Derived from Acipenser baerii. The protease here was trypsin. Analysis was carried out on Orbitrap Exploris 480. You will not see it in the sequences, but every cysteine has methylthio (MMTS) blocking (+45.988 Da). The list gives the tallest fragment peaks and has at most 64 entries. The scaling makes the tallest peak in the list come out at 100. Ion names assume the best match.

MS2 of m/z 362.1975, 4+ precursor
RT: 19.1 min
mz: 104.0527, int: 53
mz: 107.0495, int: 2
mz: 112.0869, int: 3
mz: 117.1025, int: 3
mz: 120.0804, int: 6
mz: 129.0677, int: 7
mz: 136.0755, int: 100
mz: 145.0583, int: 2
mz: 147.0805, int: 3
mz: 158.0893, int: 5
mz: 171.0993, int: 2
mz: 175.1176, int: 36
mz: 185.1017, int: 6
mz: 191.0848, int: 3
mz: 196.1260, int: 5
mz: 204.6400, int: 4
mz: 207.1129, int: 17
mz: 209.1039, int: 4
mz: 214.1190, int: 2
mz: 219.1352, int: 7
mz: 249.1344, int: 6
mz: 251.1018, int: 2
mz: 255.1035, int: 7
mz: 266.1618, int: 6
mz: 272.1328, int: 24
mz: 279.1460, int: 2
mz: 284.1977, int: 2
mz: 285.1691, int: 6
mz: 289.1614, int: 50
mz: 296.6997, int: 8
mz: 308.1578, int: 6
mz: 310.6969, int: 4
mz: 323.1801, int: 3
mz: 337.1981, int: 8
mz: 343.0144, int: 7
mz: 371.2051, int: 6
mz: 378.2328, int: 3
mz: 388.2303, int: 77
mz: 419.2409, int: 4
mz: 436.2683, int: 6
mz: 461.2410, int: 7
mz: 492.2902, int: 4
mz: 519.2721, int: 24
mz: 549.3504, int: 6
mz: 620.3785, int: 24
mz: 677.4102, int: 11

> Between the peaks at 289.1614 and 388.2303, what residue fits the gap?
The interval measures 99.0689 and matches valine (V), residue mass 99.0684.

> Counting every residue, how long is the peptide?
Residue count: 13.

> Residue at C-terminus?
The residue is arginine (R).

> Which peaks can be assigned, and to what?
175.1176 = y1, 289.1614 = y2, 388.2303 = y3, 519.2721 = y4, 266.1618 = b2, 337.1981 = b3, 436.2683 = b4, 549.3504 = b5, 620.3785 = b6, 310.6969 = b6 2+, 158.0893 = y1-NH3, 272.1328 = y2-NH3, 371.2051 = y3-NH3, 249.1344 = b2-NH3, 419.2409 = b4-NH3, 209.1039 = HA internal, 214.1190 = VN internal, 284.1977 = AVL internal, 104.0527 = M immonium, 112.0869 = R-NH3 immonium, 136.0755 = Y immonium

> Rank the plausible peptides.
KHAVLAYGSMVNR
Estimated probability: 99%

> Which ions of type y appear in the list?
y1, y2, y3 and y4.

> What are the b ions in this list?
b2, b3, b4, b5 and b6.